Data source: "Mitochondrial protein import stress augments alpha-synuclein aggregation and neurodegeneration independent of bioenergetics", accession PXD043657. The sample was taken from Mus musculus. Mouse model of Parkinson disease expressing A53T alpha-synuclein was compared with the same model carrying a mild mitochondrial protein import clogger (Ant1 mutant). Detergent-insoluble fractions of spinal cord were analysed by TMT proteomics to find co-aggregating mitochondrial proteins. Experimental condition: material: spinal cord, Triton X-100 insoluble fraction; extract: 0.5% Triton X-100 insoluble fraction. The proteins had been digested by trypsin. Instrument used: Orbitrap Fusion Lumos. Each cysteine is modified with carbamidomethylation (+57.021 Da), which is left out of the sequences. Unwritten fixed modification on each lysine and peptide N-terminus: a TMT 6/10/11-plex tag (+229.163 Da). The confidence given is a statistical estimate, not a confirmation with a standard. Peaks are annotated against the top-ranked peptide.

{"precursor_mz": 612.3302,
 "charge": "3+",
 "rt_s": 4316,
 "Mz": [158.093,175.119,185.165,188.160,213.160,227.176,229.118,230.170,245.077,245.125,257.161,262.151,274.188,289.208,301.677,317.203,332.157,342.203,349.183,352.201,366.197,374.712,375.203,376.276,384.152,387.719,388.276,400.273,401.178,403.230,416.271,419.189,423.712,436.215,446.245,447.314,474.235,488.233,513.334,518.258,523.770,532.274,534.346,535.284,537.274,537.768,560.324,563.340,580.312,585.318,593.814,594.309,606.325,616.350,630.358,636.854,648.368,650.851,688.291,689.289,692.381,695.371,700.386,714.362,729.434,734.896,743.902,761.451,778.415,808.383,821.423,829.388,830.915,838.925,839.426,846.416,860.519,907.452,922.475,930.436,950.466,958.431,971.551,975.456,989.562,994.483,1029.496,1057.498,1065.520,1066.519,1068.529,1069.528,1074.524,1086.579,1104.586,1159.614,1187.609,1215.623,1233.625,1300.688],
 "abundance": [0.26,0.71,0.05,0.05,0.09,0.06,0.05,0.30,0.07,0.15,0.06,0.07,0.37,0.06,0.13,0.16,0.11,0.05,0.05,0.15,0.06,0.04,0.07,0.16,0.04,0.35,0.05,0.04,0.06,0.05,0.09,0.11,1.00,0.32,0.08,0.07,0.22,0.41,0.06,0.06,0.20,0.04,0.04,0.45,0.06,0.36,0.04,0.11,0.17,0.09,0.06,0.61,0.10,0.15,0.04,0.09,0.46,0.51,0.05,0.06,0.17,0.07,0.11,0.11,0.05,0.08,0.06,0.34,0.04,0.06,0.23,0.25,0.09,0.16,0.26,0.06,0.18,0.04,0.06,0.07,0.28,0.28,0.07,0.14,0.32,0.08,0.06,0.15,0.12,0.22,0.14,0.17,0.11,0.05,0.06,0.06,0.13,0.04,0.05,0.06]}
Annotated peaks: {"175.119": "y1 +R", "262.151": "y2 +S", "349.183": "y3 +S", "436.215": "y4 +S", "535.284": "y5 +V", "648.368": "y6 +L", "761.451": "y7 +L", "860.519": "y8 +V", "989.562": "y9 +E", "1104.586": "y10 +D", "1233.625": "y11 +E", "695.371": "y12 2+ +R", "317.203": "b1 +S", "446.245": "b2 +E", "301.677": "b3 2+ +R", "366.197": "b4 2+ +E", "846.416": "b5 +D", "423.712": "b5 2+", "975.456": "b6 +E", "488.233": "b6 2+", "1074.524": "b7 +V", "537.768": "b7 2+", "1187.609": "b8 +L", "594.309": "b8 2+", "1300.688": "b9 +L", "650.851": "b9 2+", "700.386": "b10 2+ +V", "743.902": "b11 2+ +S", "158.093": "y1-NH3", "245.125": "y2-NH3", "332.157": "y3-NH3", "419.189": "y4-NH3", "518.258": "y5-NH3", "630.358": "y6-H2O", "971.551": "y9-H2O", "1086.579": "y10-H2O", "1215.623": "y11-H2O", "585.318": "b3-NH3", "714.362": "b4-NH3", "829.388": "b5-NH3", "958.431": "b6-NH3", "1057.498": "b7-NH3", "734.896": "b11-H2O 2+", "778.415": "b12-H2O 2+", "289.208": "a1", "1159.614": "a8", "606.325": "prec-H2O 3+", "185.165": "int. VL-CO", "213.160": "int. VL", "227.176": "int. LL", "229.118": "int. EV", "245.077": "int. ED", "342.203": "int. EVL", "401.178": "int. RED", "230.170": "tag ion"}
Possible identities:
#1 SEREDEVLLVSSSR [99%]
Chemical formula: C73[13C]4H132N21[15N]O29; Backbone bonds with an ion: 13 of 13; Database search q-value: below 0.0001; Source protein: Diphosphoinositol polyphosphate phosphohydrolase 3-alpha (Nudt10, P0C027); Location: 27-40; Taxon: Mus musculus
Probable co-eluting peptide: SVFEEEVR, 2+, precursor 612.33. Ions: y2 274.188, y3 403.230, b2 416.271, y4 532.274, b3 563.340, b4 692.381, y6 808.383, b5 821.423, y7 907.452, b6 950.466